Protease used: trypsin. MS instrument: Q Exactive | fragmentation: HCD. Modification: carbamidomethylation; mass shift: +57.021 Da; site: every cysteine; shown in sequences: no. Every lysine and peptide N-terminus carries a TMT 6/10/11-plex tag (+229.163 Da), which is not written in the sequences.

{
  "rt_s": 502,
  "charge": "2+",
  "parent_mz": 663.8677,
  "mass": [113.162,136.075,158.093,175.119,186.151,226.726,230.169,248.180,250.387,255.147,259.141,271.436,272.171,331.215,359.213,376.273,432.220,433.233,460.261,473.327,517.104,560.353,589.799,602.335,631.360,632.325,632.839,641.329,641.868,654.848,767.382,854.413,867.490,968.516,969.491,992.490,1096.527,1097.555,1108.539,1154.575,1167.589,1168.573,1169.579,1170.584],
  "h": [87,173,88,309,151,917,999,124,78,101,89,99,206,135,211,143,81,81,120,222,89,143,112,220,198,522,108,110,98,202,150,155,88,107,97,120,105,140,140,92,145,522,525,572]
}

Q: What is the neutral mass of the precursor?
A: A neutral mass of 1325.721 Da follows from (m/z − 1.00728) × 2.

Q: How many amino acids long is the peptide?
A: 8 amino acid residues.

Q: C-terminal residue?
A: Lysine, K.

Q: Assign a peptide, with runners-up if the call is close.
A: ETYGSSPK (prob. 99%)

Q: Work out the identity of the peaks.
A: 136.08 = imm(Y); 230.17 = tag ion; 331.22 = a1; 359.21 = b1; 376.27 = y1; 460.26 = b2; 473.33 = y2; 560.35 = y3; 654.85 = parent-H2O 2+; 767.38 = b5; 854.41 = b6; 867.49 = y6; 968.52 = y7

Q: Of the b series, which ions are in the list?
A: b1, b2, b5 and b6.

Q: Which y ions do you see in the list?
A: y1, y2, y3, y6 and y7.

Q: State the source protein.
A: Thiocyanate methyltransferase 1 (HOL1, Q0WP12), residues 106 to 113; it is shared, with other genes numbering 3.